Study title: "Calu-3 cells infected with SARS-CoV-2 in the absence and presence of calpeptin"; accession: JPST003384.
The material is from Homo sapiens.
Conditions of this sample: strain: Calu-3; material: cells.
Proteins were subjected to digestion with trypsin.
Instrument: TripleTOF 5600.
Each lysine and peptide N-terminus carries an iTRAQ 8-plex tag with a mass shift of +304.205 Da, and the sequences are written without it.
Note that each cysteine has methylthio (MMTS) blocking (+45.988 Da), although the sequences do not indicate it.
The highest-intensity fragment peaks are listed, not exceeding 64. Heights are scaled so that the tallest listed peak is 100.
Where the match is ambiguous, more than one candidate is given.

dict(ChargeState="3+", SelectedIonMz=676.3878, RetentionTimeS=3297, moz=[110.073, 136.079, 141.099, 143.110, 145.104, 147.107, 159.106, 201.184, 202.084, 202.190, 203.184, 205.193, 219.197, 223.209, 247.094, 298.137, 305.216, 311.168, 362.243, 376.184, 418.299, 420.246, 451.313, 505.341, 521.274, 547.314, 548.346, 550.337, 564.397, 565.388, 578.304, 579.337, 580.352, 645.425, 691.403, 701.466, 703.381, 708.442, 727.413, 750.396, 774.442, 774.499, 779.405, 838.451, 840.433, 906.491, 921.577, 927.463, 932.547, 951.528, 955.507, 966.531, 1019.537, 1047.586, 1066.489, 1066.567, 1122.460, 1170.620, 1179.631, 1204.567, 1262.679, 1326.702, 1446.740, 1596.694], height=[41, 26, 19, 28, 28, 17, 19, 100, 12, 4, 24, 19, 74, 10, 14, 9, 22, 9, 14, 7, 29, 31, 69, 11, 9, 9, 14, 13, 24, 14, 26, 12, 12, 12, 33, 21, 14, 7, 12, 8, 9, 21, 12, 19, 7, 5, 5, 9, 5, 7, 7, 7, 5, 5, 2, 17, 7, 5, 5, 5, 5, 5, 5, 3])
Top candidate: DTGIFLDLM(ox)HLK, confident
Mods: oxidation on M9; Molecular formula: C78[13C]14H151N21[15N]2O25S; Calculated mass: 2026.1383 Da; Precursor error: +1.6 ppm; Intensity explained: 30%; Bond coverage: 11 of 11; From protein: X-ray repair cross-complementing protein 6 (XRCC6, P12956); Location: 195-206; Taxon: Homo sapiens; Measured neutral mass: 2026.142 Da; Order taken from the database: none
Ions assigned: {"y1 +K": 451.313, "y2 +L": 564.397, "y3 +H": 701.466, "b1 +D": 420.246, "b2 +T": 521.274, "b3 +G": 578.304, "b4 +I": 691.403, "b5 +F": 838.451, "b6 +L": 951.528, "b7 +D": 1066.567, "b8 +L": 1179.631, "b9 +M(ox)": 1326.702, "b9-CH4SO": 1262.679, "int(FLD)": 376.184, "imm(H)": 110.073}